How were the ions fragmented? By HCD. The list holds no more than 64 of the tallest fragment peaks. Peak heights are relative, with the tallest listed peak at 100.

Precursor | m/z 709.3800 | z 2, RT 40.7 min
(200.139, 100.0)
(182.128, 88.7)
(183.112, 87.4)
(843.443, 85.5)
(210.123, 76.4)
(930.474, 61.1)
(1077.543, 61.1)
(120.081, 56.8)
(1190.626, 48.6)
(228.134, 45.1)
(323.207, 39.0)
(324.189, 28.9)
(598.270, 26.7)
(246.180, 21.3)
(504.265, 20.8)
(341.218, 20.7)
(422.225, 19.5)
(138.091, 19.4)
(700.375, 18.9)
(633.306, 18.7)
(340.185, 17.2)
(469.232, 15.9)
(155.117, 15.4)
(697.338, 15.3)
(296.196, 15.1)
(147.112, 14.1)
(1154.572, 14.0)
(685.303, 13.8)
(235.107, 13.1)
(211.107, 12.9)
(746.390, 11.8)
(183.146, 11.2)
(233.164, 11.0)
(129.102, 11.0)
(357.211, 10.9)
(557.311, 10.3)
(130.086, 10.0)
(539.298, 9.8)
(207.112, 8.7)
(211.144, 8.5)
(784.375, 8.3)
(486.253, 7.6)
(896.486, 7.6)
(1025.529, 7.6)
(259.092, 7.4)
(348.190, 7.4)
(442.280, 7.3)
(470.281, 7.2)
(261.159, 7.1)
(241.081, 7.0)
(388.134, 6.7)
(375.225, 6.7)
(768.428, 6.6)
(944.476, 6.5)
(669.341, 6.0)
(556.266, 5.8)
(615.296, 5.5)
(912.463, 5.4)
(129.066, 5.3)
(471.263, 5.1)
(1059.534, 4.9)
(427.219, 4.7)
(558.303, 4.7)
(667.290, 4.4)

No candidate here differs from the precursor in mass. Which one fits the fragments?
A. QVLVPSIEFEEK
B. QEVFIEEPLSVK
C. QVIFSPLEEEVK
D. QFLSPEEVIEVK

Final answer: C, QVIFSPLEEEVK. Matched b and y fragment ions: 5 for A, 2 for B, 13 for C and 4 for D.

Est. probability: 0.99
Annotation: 147.112 = y1, 246.180 = y2, 375.225 = y3, 504.265 = y4, 633.306 = y5, 746.390 = y6, 843.443 = y7, 422.225 = y7²⁺, 930.474 = y8, 1077.543 = y9, 1190.626 = y10, 228.134 = b2, 341.218 = b3, 129.102 = y1-H2O, 130.086 = y1-NH3, 357.211 = y3-H2O, 486.253 = y4-H2O, 615.296 = y5-H2O, 912.463 = y8-H2O, 1059.534 = y9-H2O, 210.123 = b2-H2O, 211.107 = b2-NH3, 323.207 = b3-H2O, 324.189 = b3-NH3, 471.263 = b4-NH3, 557.311 = b5-H2O, 768.428 = b7-NH3, 896.486 = b8-H2O, 1025.529 = b9-H2O, 1154.572 = b10-H2O, 200.139 = a2, 700.375 = parent-H2O²⁺, 207.112 = FS-CO internal, 211.144 = PL internal, 233.164 = IF-CO internal, 235.107 = FS internal, 241.081 = EE-H2O internal, 259.092 = EE internal, 261.159 = IF internal, 340.185 = PLE internal, 348.190 = IFS internal, 388.134 = EEE internal, 427.219 = SPLE internal, 469.232 = PLEE internal, 598.270 = PLEEE internal, 697.338 = PLEEEV internal, 120.081 = imm. F